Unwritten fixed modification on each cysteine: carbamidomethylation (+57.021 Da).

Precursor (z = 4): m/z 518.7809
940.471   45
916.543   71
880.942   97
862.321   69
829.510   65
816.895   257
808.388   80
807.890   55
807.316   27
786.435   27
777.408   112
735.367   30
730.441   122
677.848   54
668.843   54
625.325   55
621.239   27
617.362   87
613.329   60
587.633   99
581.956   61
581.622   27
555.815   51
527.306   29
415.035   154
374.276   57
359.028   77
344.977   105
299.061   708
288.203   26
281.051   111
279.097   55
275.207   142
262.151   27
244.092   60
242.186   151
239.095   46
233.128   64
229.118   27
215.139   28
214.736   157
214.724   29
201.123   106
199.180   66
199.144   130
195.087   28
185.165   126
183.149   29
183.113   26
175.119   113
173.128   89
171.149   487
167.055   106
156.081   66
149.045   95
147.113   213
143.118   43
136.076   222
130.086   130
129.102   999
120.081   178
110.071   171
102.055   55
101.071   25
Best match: VVLKYDEN(deam)GHSVINEVKK [weak]; or VVIKYDEN(deam)GHSVINEVKK [weak]
The I/L forms fit the peaks equally well.
Peak annotations, assuming the first:
* 102.055 = Imm-E
* 110.071 = Imm-H
* 129.102 = y1-H2O
* 130.086 = y1-NH3
* 136.076 = Imm-Y
* 147.113 = y1
* 171.149 = a2
* 199.144 = b2
* 275.207 = y2
* 374.276 = y3
* 527.306 = y9++
* 555.815 = y10++
* 587.633 = y15+++
* 613.329 = y11++
* 617.362 = y5
* 625.325 = y16+++
* 668.843 = y12-H2O++
* 677.848 = y12++
* 730.441 = y6
* 735.367 = y13++
* 807.890 = y14-H2O++
* 808.388 = y14-NH3++
* 816.895 = y14++
* 829.510 = y7
* 880.942 = y15++
* 916.543 = y8

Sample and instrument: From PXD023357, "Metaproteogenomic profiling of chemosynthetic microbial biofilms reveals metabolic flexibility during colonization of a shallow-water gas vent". Sample conditions: organism: microbial mat metagenome (Epsilon- and Gammaproteobacteria); material: filamentous microbial biofilm; setting: shallow-water marine gas vent, about 3 m depth; extract: total protein, Laemmli buffer and urea, in-gel trypsin digest; method: label-free nanoLC-MS/MS, C18, Q Exactive HF, data-dependent acquisition. enzyme=trypsin.